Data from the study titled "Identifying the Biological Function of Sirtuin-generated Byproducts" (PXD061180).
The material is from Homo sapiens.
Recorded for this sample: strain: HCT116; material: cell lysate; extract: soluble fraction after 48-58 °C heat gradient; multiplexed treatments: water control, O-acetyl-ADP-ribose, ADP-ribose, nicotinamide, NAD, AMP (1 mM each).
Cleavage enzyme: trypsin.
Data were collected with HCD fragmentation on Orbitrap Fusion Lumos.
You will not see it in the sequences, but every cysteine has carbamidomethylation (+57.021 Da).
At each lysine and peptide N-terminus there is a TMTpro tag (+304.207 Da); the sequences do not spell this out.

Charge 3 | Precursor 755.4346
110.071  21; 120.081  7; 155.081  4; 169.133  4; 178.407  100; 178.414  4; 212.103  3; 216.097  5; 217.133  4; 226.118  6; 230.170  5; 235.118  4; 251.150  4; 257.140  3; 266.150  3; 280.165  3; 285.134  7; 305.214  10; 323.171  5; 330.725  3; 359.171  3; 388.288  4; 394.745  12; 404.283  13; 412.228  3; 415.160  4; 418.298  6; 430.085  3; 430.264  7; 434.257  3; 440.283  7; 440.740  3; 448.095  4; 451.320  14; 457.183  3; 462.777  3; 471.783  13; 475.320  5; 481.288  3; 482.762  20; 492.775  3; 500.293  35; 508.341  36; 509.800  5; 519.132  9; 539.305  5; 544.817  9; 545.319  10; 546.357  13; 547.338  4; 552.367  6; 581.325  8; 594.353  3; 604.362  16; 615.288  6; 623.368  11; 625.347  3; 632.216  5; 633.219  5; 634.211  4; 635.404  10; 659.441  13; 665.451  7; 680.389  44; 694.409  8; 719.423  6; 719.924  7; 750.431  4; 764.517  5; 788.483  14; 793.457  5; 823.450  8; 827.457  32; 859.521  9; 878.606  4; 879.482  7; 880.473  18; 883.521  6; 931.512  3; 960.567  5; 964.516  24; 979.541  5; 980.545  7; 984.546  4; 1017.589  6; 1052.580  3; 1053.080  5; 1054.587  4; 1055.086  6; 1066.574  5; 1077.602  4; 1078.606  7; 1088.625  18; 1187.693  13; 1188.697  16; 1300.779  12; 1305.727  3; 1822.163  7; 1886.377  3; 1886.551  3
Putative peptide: VAAIEATGAVIHFGN(+0.98)GK
Reliability: very strong, 99%
Modifications: deamidation on N15
Elemental formula: C90[13C]14H168N22[15N]4O29
Calculated monoisotopic mass: 2263.2822 Da
Mass error: -0.1 ppm
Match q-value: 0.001
Source protein: Dynein axonemal assembly factor 5 (DNAAF5, Q86Y56)
Taxon: Homo sapiens
What each peak is: {"y4": 680.39, "y2": 508.34, "y5": 827.46, "y6": 964.52, "immonium H": 110.07, "y6 2+": 482.76, "b9": 1088.63, "b10 13C": 1188.70, "b5": 788.48, "y1": 451.32, "b3": 546.36, "b4": 659.44, "b10": 1187.69, "b1": 404.28, "b11": 1300.78, "y3": 623.37, "tag ion": 305.21, "b6": 859.52, "b12 2+ 13C": 719.92, "immonium F": 120.08, "b8": 1017.59, "b12 2+": 719.42, "b7": 960.57, "b2": 475.32, "y7 2+": 539.31, "y7": 1077.60, "internal-HFGN(+0.98)": 457.18}